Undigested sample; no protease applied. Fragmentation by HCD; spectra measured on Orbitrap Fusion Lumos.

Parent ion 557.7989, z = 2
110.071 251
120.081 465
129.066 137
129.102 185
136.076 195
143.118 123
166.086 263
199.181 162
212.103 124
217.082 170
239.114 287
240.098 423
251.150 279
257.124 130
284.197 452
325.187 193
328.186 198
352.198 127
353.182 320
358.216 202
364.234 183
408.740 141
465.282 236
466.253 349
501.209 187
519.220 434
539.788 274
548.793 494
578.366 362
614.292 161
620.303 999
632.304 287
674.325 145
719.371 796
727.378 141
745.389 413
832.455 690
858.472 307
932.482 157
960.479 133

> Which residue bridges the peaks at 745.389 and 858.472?
The observed gap, 113.083, agrees with the residue mass of leucine or isoleucine (L/I), 113.084.

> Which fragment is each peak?
110.071 imm(H); 120.081 imm(F); 166.086 y1; 217.082 internal TD; 239.114 b2-H2O; 240.098 b2-NH3; 251.150 internal LH; 257.124 b2; 352.198 b3-H2O; 353.182 b3-NH3; 358.216 b6-H2O++; 364.234 internal LLH; 408.740 b7-H2O++; 465.282 b4-H2O; 466.253 b8-H2O++; 501.209 y4-H2O; 519.220 y4; 548.793 prec-H2O++; 578.366 b5-H2O; 614.292 y5-H2O; 632.304 y5; 727.378 y6-H2O; 745.389 y6; 858.472 y7; 932.482 b8-NH3

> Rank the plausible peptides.
QQILLHTDF
How sure: 99%
Also possible: none close

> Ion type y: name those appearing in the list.
y1, y4, y5, y6 and y7.

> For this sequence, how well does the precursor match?
Calculation gives m/z 557.7982, hence an error of +1.2 ppm.

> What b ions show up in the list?
b2.

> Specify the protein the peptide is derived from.
Cytochrome P450 4F11 (CYP4F11, Q9HBI6), residues 237 to 245.